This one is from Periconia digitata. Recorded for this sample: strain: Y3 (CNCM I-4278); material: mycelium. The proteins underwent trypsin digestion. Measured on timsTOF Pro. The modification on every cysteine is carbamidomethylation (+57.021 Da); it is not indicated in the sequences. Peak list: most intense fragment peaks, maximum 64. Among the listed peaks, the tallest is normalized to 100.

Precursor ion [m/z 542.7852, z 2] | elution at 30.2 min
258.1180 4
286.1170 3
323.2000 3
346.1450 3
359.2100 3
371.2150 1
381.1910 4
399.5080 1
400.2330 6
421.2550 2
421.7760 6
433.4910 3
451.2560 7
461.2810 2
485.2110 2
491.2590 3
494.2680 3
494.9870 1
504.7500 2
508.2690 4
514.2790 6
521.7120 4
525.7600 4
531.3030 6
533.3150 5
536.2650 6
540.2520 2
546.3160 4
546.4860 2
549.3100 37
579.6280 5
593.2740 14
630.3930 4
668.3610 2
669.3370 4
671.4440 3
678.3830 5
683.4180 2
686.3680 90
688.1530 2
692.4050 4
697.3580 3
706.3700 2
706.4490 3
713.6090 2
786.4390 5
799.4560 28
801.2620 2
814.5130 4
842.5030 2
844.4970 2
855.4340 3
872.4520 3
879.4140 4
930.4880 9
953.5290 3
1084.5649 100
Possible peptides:
* GPMLHGLFGR | almost certain
PTMs: none
Explained intensity: 67%
Cleavages seen: 6 of 9
Order not shown by the fragments: G6-L7, F8-R10
Interpreted peaks: 549.3100 y5; 686.3680 y6; 799.4560 y7; 400.2330 y7^2+; 930.4880 y8; 514.2790 y9^2+; 286.1170 b3; 536.2650 b5; 706.3700 b7; 669.3370 y6-NH3; 381.1910 b4-H2O; 508.2690 a5; 1084.5649 prec; 421.2550 internal LHGL